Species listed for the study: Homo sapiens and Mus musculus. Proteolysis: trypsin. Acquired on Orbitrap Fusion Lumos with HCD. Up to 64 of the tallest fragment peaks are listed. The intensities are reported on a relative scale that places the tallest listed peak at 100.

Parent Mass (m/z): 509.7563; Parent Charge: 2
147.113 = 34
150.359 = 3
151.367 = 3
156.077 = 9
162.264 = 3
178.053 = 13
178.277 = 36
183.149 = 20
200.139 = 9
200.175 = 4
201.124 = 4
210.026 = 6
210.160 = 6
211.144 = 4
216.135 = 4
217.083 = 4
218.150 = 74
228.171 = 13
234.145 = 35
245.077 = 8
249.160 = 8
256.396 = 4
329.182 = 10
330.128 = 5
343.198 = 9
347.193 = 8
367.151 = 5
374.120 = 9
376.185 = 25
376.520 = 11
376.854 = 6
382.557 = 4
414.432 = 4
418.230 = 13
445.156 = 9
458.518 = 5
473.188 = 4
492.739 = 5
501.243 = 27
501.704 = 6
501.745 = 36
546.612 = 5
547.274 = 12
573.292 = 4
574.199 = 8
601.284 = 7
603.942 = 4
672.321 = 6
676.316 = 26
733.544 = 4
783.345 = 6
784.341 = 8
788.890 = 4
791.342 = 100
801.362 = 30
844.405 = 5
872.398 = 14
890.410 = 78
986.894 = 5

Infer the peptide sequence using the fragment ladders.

The precursor at m/z 509.7563, charge 2+, has a neutral mass of 1017.498 Da.

We read the y series from the C-terminus, starting from water plus a proton (19.018):
y1 147.113: +128.095 = K
y2 218.150: +71.037 = A
y3 347.193: +129.043 = E
y4 418.230: +71.037 = A
y5 547.274: +129.044 = E
y6 676.316: +129.042 = E
y7 791.342: +115.026 = D
y8 890.410: +99.068 = V
Remaining mass between the last y ion and MH+: 128.10 = K

Take a proton (1.007) as the start and read the b series from the N-terminus:
b2 228.171: +227.164 = possibly K + V (order not shown)
b3 343.198: +115.027 = D
b5 601.284: +258.086 = tentatively E + E
b6 672.321: +71.037 = A
b7 801.362: +129.041 = E
b8 872.398: +71.036 = A
Difference between MH+ less water and the last b ion: 128.10 = K

The peptide that matches is KVDEEAEAK, with a calculated mass of 1017.498 Da.

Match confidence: 0.99
What each peak is:
| m/z | ion |
|---|---|
| 147.113 | y1 |
| 200.139 | y2-H2O |
| 200.175 | a2 |
| 201.124 | y2-NH3 |
| 210.160 | b2-H2O |
| 211.144 | b2-NH3 |
| 217.083 | DE-CO internal |
| 218.150 | y2 |
| 228.171 | b2 |
| 245.077 | DE internal |
| 329.182 | y3-H2O |
| 330.128 | EEA internal |
| 343.198 | b3 |
| 347.193 | y3 |
| 374.120 | DEE internal |
| 418.230 | y4 |
| 445.156 | DEEA internal |
| 473.188 | VDEE internal |
| 501.243 | precursor-NH3^2+ |
| 547.274 | y5 |
| 573.292 | a5 |
| 601.284 | b5 |
| 672.321 | b6 |
| 676.316 | y6 |
| 783.345 | b7-H2O |
| 784.341 | b7-NH3 |
| 791.342 | y7 |
| 801.362 | b7 |
| 844.405 | a8 |
| 872.398 | b8 |
| 890.410 | y8 |